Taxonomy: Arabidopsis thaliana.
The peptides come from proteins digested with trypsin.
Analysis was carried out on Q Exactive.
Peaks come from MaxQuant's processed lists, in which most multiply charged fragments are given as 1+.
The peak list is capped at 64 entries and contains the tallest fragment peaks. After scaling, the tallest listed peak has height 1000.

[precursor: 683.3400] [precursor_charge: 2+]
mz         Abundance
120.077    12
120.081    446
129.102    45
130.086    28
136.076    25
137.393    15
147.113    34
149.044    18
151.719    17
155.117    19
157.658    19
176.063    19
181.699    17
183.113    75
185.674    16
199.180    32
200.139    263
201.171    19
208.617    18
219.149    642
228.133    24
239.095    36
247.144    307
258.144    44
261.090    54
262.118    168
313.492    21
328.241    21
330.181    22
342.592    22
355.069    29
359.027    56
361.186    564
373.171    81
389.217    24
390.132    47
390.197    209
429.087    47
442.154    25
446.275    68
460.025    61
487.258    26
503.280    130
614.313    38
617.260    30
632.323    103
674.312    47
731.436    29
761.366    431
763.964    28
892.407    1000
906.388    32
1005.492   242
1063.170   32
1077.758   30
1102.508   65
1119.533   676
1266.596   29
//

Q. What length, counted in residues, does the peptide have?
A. 11 residues.

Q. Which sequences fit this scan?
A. VFNIMEELNEK (very high, 99%)

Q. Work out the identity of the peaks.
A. y7+ = 892.407, y9+ = 1119.533, a2+ = 219.149, b3+ = 361.186, imm(F) = 120.081, y6+ = 761.366, b2+ = 247.144, int(NI-CO) = 200.139, y8+ = 1005.492, y3+ = 390.197, int(FN) = 262.118, y4+ = 503.280, y5+ = 632.323, y3-NH3+ = 373.171, y9-NH3+ = 1102.508, int(ME) = 261.090, int(MEE) = 390.132, y1-H2O+ = 129.102, y2-H2O+ = 258.144, y5-H2O+ = 614.313, y1+ = 147.113, y10+ = 1266.596, y1-NH3+ = 130.086, int(NI) = 228.133

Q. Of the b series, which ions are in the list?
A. b2 and b3.

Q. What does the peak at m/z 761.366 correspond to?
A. Ion y6+ is the peak at m/z 761.366: the last 6 residues (EELNEK), charge 1+.